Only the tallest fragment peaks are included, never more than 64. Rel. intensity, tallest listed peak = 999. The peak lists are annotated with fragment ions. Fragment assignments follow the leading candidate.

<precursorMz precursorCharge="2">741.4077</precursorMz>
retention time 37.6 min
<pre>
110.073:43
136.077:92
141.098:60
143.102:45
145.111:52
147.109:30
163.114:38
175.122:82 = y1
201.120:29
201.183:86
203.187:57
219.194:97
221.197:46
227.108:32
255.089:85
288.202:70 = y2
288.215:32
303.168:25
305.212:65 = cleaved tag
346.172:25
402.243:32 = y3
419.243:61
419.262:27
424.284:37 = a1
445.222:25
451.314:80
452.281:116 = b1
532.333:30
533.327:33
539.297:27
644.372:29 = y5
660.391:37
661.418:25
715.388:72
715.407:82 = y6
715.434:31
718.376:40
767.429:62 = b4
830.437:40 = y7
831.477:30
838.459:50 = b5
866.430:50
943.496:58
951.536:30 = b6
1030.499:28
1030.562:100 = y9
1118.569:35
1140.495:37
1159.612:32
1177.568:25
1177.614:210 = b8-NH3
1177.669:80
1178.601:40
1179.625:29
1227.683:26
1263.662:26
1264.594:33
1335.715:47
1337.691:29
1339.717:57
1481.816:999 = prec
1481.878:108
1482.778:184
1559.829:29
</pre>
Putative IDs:
#1 [iTRAQ8plex]-FSLDAIENIR (99%)
Molecular formula: C59[13C]7H108N17[15N]O20
Calculated monoisotopic mass: 1480.8192 Da
Mass error: -12.4 ppm
Backbone bonds with an ion: 8 of 9
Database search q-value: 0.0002
Source protein: ATP-grasp domain-containing protein (Ahy_B04g071272, A0A444ZKC7)
Position in protein: 379-388

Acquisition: Sampled organism(s): Arachis hypogaea. Conditions of this sample: run type: fraction series; material: shell; extract: high-pH reversed-phase peptide fraction; itraq channels: mixed treatment conditions. The peptides result from digestion with trypsin. Measurements were performed with TripleTOF 5600 as the instrument.